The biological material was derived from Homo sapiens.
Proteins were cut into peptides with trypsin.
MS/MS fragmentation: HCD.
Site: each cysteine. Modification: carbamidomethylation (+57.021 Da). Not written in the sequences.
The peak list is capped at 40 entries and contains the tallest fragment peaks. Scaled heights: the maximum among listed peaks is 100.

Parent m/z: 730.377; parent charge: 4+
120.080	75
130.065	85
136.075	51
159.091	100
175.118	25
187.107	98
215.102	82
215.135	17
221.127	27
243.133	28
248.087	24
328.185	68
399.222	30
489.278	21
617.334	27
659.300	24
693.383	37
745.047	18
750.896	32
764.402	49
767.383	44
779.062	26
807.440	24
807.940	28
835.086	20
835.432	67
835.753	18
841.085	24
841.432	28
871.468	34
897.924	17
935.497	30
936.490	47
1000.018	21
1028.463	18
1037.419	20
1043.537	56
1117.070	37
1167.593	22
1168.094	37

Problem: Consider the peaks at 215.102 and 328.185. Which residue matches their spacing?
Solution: The distance between the peaks is 113.083, which fits the residue mass of leucine or isoleucine (L/I), 113.084.

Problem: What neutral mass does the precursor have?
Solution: Subtract 1.00728 from the m/z and multiply the result by 4: 2917.479 Da.

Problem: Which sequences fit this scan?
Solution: DVLAWTFSEQQLDLYHGRGEAITLR, probable

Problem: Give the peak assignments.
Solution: 159.091 [immonium W], 187.107 [a(2)], 215.102 [b(2)], 120.080 [immonium F], 328.185 [b(3)], 1043.537 [y(18)++], 136.075 [immonium Y], 1117.070 [y(19)++], 1168.094 [y(20)++ M+1], 693.383 [y(12)++], 871.468 [y(15)++], 750.896 [y(13)++], 399.222 [b(4)], 935.497 [y(16)++], 807.940 [y(14)++ M+1], 175.118 [y(1)], 807.440 [y(14)++], 1167.593 [y(20)++], 1000.018 [y(17)++], 745.047 [y(19)+++]

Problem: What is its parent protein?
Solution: Signal-induced proliferation-associated protein 1 (SIPA1, Q96FS4), residues 636 to 660.

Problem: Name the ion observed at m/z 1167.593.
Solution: Identity of m/z 1167.593: y(20)++ - the last 20 residues (TFSEQQLDLYHGRGEAITLR), charge 2+.

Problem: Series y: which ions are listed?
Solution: y1, y12, y13, y14, y15, y16, y17, y18, y19 and y20.

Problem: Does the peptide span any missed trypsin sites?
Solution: Uncut after R18; total 1.